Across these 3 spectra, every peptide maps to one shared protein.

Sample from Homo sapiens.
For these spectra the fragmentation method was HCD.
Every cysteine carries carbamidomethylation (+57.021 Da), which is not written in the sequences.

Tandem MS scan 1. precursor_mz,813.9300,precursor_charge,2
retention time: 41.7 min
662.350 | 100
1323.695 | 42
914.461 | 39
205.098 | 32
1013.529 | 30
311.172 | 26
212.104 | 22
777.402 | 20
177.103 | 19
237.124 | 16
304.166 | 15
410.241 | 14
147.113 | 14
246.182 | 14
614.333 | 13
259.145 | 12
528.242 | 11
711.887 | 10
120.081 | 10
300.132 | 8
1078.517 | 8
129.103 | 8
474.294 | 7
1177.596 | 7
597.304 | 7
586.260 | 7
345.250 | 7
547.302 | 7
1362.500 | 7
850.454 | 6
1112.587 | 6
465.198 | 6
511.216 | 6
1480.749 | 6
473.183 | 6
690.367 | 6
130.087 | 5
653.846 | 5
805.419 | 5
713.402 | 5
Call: GFVPNVVHSSEEVVK
Match probability: 0.99
Ions assigned:
| m/z | ion |
|---|---|
| 147.113 | y1 |
| 246.182 | y2 |
| 345.250 | y3 |
| 474.294 | y4 |
| 690.367 | y6 |
| 777.402 | y7 |
| 914.461 | y8 |
| 1013.529 | y9 |
| 1323.695 | y12 |
| 662.350 | y12^2 |
| 711.887 | y13^2 |
| 205.098 | b2 |
| 304.166 | b3 |
| 614.333 | b6 |
| 713.402 | b7 |
| 850.454 | b8 |
| 1480.749 | b14 |
| 129.103 | y1-H2O |
| 130.087 | y1-NH3 |
| 597.304 | b6-NH3 |
| 177.103 | a2 |
| 805.419 | p-NH3^2 |
| 212.104 | PN internal |
| 311.172 | VPN internal |
| 410.241 | VPNV internal |
| 547.302 | PNVVH internal |
| 120.081 | F immonium |

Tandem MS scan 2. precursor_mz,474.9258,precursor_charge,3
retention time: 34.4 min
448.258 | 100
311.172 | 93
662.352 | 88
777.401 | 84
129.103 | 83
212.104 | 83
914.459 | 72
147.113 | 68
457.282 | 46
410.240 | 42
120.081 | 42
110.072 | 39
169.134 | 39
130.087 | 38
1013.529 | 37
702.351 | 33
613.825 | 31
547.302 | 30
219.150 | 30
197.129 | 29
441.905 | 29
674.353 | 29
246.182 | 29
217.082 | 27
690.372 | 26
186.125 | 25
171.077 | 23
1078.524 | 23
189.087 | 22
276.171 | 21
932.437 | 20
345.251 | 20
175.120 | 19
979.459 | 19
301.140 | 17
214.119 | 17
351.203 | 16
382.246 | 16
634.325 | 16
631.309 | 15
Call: VPNVVHSSEEVVK
Match probability: 0.99
Ions assigned:
| m/z | ion |
|---|---|
| 147.113 | y1 |
| 246.182 | y2 |
| 345.251 | y3 |
| 690.372 | y6 |
| 777.401 | y7 |
| 914.459 | y8 |
| 1013.529 | y9 |
| 613.825 | y11^2 |
| 662.352 | y12^2 |
| 441.905 | y12^3 |
| 197.129 | b2 |
| 311.172 | b3 |
| 410.240 | b4 |
| 1078.524 | b10 |
| 129.103 | y1-H2O |
| 130.087 | y1-NH3 |
| 169.134 | a2 |
| 382.246 | a4 |
| 186.125 | NV-CO internal |
| 189.087 | SE-CO internal |
| 212.104 | PN internal |
| 214.119 | NV internal |
| 217.082 | SE internal |
| 547.302 | PNVVH internal |
| 110.072 | H immonium |

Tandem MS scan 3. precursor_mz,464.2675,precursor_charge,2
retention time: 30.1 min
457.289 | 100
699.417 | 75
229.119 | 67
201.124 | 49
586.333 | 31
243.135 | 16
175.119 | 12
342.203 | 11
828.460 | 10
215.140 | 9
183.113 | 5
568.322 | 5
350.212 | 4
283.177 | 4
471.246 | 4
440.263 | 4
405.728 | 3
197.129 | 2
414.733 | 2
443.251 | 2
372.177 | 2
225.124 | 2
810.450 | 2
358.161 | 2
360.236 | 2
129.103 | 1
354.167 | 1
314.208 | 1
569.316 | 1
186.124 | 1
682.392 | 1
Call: VEIEPGKR
Match probability: 0.99
Ions assigned:
| m/z | ion |
|---|---|
| 175.119 | y1 |
| 360.236 | y3 |
| 457.289 | y4 |
| 586.333 | y5 |
| 699.417 | y6 |
| 350.212 | y6^2 |
| 828.460 | y7 |
| 414.733 | y7^2 |
| 229.119 | b2 |
| 342.203 | b3 |
| 471.246 | b4 |
| 440.263 | y4-NH3 |
| 568.322 | y5-H2O |
| 682.392 | y6-NH3 |
| 810.450 | y7-H2O |
| 405.728 | y7-H2O^2 |
| 201.124 | a2 |
| 314.208 | a3 |
| 443.251 | a4 |
| 186.124 | GK internal |
| 215.140 | EI-CO internal |
| 225.124 | EI-H2O internal |
| 243.135 | EI internal |
| 283.177 | PGK internal |
| 354.167 | EIE-H2O internal |
| 372.177 | EIE internal |

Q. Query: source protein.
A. Ras-related protein Rab-39B (RAB39B, Q96DA2).

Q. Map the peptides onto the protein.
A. VEIEPGKR (50-57), GFVPNVVHSSEEVVK (192-206), VPNVVHSSEEVVK (194-206).

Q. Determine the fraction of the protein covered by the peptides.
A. The covered part amounts to 23 of 213 residues (11%).